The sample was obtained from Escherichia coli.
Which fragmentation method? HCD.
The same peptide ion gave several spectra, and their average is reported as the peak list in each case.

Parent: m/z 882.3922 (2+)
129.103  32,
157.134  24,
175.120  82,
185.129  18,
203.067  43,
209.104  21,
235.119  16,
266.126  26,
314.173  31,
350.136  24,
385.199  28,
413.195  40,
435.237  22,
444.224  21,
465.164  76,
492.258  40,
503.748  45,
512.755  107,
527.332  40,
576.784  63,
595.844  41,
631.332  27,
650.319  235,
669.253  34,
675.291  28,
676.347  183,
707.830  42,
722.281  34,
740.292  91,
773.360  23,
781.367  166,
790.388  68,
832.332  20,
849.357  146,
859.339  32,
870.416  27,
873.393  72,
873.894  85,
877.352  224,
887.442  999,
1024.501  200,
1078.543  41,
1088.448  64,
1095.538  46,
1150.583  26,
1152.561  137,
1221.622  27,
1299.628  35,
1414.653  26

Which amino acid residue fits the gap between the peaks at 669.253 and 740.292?
The distance between the peaks is 71.039, which fits the residue mass of alanine (A), 71.037.

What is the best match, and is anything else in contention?
SDFDFGAHPNPSGPYR (0.99)

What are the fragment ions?
- y1, 175.12
- b2, 203.07
- int(AH), 209.10
- int(HP), 235.12
- int(GAH), 266.13
- b3, 350.14
- int(FGAH), 413.20
- y3, 435.24
- y8^2, 444.22
- b4, 465.16
- y4, 492.26
- y9-H2O^2, 503.75
- y9^2, 512.76
- y11^2, 576.78
- y12^2, 650.32
- b6, 669.25
- y6, 676.35
- y13^2, 707.83
- b7-H2O, 722.28
- b7, 740.29
- y7-NH3, 773.36
- y14^2, 781.37
- y7, 790.39
- a8, 849.36
- b8-H2O, 859.34
- y8-NH3, 870.42
- parent-H2O^2, 873.39
- parent-H2O^2 M+1, 873.89
- b8, 877.35
- y8, 887.44
- y9, 1024.50
- b10, 1088.45
- y10, 1095.54
- y11, 1152.56
- y12, 1299.63
- y13, 1414.65

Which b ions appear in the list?
b2, b3, b4, b6, b7, b8 and b10.

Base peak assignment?
m/z: 887.442 | Ion: y8 | Description: the last 8 residues (PNPSGPYR), charge 1+

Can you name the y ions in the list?
y1, y3, y4, y6, y7, y8, y9, y10, y11, y12, y13 and y14.

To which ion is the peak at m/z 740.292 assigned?
m/z 740.292 represents b7, namely the first 7 residues (SDFDFGA), charge 1+.